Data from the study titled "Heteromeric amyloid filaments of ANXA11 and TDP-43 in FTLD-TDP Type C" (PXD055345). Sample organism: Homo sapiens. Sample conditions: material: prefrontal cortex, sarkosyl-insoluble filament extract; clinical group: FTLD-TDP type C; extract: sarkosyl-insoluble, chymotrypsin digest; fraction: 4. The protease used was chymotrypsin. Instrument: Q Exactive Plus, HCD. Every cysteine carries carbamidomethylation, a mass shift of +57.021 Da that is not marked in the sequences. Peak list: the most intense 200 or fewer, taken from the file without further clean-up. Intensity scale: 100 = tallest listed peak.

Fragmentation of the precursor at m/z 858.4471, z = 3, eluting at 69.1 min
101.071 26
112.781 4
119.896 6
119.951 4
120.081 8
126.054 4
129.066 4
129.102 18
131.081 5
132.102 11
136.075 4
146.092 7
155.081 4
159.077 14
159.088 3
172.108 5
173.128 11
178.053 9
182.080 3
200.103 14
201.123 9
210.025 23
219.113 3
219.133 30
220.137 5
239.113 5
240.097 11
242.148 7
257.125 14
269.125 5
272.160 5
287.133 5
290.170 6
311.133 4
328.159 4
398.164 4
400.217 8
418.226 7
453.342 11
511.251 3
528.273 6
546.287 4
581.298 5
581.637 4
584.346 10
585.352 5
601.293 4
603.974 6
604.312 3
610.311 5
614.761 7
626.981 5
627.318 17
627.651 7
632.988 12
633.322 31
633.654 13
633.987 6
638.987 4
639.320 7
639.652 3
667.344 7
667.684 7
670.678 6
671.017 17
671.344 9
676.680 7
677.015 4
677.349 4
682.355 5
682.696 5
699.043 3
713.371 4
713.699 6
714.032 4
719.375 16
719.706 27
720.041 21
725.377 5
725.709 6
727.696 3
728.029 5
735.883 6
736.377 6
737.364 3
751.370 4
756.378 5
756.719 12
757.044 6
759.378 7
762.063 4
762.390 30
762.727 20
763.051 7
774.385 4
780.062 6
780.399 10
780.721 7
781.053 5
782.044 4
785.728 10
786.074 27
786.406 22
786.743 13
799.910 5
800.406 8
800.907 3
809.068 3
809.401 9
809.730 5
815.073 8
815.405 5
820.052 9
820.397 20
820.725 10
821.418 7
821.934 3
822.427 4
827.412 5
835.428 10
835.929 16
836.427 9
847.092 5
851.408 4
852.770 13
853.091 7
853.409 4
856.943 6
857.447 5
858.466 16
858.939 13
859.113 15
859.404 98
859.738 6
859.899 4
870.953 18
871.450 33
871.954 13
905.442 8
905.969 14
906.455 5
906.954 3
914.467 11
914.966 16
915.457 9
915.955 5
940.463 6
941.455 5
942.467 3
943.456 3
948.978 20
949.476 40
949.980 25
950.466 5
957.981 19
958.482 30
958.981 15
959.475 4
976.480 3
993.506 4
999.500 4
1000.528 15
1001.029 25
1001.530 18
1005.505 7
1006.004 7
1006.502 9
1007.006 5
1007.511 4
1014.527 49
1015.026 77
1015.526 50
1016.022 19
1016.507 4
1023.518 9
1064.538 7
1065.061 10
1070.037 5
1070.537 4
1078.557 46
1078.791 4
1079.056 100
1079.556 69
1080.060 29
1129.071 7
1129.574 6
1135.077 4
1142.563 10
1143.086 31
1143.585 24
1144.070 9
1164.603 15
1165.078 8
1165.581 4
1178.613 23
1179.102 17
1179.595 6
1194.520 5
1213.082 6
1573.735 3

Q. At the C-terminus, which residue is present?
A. Residue: leucine or isoleucine (L/I).

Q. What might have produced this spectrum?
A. LARKDSETGENIRQAASSLQQASL
Reliability: 0.99
Close rivals: none in contention

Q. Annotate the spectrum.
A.
ion	m/z
b20++ isotope	1079.056
b19++ isotope	1015.026
b20++ 2nd isotope	1079.556
b19++ 2nd isotope	1015.526
b19++	1014.527
b20++	1078.557
b18-NH3++	949.476
b16++ isotope	871.450
b9	958.482
y2	219.133
b20++ 3rd isotope	1080.060
imm Q	101.071
b18-NH3++ isotope	949.980
b18-H2O++	948.978
b19++ 3rd isotope	1016.022
b18++	957.981
b16++	870.953
b17++ isotope	914.966
b15++ isotope	835.929
b17-NH3++	905.969
b16++ 2nd isotope	871.954
parent-NH3+++	852.770
b17++	914.467
y1	132.102
b15++	835.428
b5	584.346
b21++	1142.563
b15++ 2nd isotope	836.427
b19-H2O++ 2nd isotope	1006.502
y2-H2O	201.123
y4-H2O	400.217
b17-H2O++	905.442
b14++ isotope	800.406
y4	418.226
b19-H2O++ isotope	1006.004
b19-H2O++	1005.505
b13++	735.883
y3	290.170
b23-NH3++	1213.082
y5-H2O	528.273
b9-H2O	940.463
QAS internal	287.133
y3-H2O	272.160
y2 isotope	220.137
QAS-H2O internal	269.125
b5 isotope	585.352
b14++	799.910
b20-NH3++	1070.037
b19-H2O++ 3rd isotope	1007.006
b20-NH3++ isotope	1070.537
QQA internal	328.159
y5	546.287
b11++	601.293
y18-NH3++	943.456
b14++ 2nd isotope	800.907

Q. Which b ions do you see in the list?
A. b5, b9, b11, b13, b14, b15, b16, b17, b18, b19, b20 and b21.

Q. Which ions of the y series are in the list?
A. y1, y2, y3, y4 and y5.

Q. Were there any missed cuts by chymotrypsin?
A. Cleavage was missed after L1 and L19, for a total of 2.

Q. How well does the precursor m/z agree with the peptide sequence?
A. Calculated m/z: 858.4474; error: -0.4 ppm.